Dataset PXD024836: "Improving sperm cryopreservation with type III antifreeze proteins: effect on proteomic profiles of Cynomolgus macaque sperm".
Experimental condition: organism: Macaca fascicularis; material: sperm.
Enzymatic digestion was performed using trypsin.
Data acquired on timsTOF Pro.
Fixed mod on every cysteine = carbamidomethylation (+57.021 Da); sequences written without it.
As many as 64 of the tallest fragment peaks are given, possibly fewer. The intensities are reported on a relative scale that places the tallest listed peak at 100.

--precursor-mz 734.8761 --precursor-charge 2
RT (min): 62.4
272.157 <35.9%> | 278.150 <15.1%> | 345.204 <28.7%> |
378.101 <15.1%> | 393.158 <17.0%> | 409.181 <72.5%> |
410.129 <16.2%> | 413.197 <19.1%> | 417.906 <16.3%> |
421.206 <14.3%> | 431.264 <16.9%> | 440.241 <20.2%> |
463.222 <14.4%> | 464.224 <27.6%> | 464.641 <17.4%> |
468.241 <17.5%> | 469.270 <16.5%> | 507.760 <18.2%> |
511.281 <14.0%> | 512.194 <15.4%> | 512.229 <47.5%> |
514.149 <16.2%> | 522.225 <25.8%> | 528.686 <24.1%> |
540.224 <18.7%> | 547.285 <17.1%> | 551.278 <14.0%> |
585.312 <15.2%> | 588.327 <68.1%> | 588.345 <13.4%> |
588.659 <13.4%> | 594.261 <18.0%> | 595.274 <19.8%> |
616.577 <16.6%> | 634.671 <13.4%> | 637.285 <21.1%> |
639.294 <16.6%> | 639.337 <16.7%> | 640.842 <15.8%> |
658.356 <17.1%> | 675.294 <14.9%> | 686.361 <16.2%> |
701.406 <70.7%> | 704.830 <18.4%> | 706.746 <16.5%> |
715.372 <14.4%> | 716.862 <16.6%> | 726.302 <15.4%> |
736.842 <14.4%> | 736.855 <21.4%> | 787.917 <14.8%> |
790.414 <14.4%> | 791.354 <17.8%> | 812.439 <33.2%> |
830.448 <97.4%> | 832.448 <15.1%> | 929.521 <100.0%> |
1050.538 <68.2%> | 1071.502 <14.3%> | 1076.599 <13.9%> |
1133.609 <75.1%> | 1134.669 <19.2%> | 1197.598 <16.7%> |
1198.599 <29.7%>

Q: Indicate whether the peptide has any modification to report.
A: None.

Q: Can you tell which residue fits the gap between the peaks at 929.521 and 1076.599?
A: For a gap of 147.078, the match is phenylalanine (F), with residue mass 147.068.

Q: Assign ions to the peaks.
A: y3 = 345.204; b4 = 393.158; int(GFGF) = 409.181; a5 = 512.229; b5-H2O = 522.225; b5 = 540.224; y6 = 588.327; b6 = 639.294; y12++ = 640.842; y7 = 701.406; y8-H2O = 812.439; y8 = 830.448; y9 = 929.521; y10 = 1076.599; y11 = 1133.609

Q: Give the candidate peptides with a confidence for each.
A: MGFGFVEIGSVTPK
Est. probability: 99%
Runners-up: n/a

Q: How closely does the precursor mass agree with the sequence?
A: The calculated m/z is 734.8789, so the error is -3.8 ppm.